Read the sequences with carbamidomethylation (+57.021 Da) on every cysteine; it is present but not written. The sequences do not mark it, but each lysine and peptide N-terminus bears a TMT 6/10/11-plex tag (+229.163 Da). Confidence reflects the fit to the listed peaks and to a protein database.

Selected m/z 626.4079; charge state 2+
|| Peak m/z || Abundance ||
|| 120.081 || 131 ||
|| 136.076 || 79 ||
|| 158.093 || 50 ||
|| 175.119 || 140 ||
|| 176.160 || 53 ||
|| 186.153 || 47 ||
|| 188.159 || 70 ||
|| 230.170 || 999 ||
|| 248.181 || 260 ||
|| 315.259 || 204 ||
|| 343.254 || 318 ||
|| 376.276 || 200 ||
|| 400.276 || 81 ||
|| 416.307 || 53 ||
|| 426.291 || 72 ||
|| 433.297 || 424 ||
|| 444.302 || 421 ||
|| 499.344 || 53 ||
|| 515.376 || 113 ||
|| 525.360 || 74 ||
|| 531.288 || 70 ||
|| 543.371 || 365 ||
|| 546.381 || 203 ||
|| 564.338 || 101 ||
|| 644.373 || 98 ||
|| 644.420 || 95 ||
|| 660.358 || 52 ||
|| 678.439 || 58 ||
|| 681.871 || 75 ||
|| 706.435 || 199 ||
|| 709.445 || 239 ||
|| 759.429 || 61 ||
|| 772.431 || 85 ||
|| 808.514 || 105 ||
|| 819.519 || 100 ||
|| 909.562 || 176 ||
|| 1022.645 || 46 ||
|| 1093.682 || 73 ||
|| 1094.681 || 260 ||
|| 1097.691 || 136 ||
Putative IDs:
1) LTVYLGK, 99%
Explained intensity: 68% | Backbone bonds with an ion: 6 of 6 | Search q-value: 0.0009 | Precursor neutral mass: 1250.801 Da | Residues whose order the peaks leave open: none
Assigned peaks:
mz,ion
230.170,whole tag
433.297,y_2
444.302,b_2
543.371,b_3
343.254,b_1
709.445,y_4
315.259,a_1
546.381,y_3
376.276,y_1
706.435,b_4
909.562,y_6
515.376,a_3
808.514,y_5
819.519,b_5
136.076,imm Y
525.360,b_3-H2O
426.291,b_2-H2O
678.439,a_4
416.307,a_2

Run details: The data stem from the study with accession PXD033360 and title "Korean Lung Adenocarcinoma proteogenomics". Sample species: Homo sapiens. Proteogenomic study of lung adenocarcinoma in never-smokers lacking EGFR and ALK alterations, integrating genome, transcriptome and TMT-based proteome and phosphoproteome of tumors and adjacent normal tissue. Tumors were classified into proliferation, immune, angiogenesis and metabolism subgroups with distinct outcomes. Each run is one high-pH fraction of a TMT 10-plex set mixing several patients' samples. The sample: material: lung tissue; clinical group: never-smoker lung adenocarcinoma without EGFR or ALK alteration; extract: tryptic peptides, high-pH reversed-phase fraction, global proteome; fraction: 6. Digestion enzyme: trypsin. Acquisition details: instrument Q Exactive, fragmentation HCD.